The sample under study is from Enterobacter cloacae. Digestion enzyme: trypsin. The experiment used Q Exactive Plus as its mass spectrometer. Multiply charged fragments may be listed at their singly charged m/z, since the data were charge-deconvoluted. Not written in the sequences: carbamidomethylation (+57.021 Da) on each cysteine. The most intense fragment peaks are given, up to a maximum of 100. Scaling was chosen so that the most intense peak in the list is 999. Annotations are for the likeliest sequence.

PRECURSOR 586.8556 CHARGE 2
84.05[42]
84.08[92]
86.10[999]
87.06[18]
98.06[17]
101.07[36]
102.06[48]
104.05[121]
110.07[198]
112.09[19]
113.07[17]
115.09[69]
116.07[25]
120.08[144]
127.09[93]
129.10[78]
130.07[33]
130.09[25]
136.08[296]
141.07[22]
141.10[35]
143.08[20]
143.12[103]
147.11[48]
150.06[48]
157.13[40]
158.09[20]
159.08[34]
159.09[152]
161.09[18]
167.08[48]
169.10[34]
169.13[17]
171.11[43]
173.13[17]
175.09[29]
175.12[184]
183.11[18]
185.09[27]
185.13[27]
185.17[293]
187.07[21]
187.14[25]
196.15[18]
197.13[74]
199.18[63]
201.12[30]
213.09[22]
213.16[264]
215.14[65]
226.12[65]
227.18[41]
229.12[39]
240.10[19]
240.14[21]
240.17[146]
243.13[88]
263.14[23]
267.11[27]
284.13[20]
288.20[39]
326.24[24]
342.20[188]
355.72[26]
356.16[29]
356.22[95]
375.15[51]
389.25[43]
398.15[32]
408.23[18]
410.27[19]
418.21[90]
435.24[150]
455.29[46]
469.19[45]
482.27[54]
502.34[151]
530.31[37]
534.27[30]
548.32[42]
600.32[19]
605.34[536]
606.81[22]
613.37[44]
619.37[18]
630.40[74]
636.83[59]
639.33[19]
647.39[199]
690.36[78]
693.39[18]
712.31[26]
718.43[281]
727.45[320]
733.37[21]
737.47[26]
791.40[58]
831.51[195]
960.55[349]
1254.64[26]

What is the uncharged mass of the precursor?
It comes to 1171.697 Da, via (m/z − 1.00728) × 2.

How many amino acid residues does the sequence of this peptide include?
It contains 10 residues.

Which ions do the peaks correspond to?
[(175.12, "y1"), (435.24, "y3"), (548.32, "y4"), (605.34, "y5"), (718.43, "y6"), (831.51, "y7"), (960.55, "y8"), (213.16, "b2"), (342.20, "b3"), (455.29, "b4"), (158.09, "y1-NH3"), (418.21, "y3-NH3"), (530.31, "y4-H2O"), (185.17, "a2"), (143.12, "int(LG-CO)"), (171.11, "int(LG)"), (199.18, "int(LL-CO)"), (215.14, "int(LE-CO)"), (227.18, "int(LL)"), (243.13, "int(LE)"), (356.22, "int(LEL)"), (84.05, "Imm-E-H2O"), (86.10, "Imm-L/I"), (102.06, "Imm-E"), (112.09, "Imm-R-NH3"), (136.08, "Imm-Y")]

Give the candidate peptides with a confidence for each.
VLELLGLPYR (secure)

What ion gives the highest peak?
For m/z 86.10, the assignment is Imm-L/I: the immonium ion of leucine or isoleucine.

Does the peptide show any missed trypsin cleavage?
None present.

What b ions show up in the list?
b2, b3 and b4.

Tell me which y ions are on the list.
y1, y3, y4, y5, y6, y7 and y8.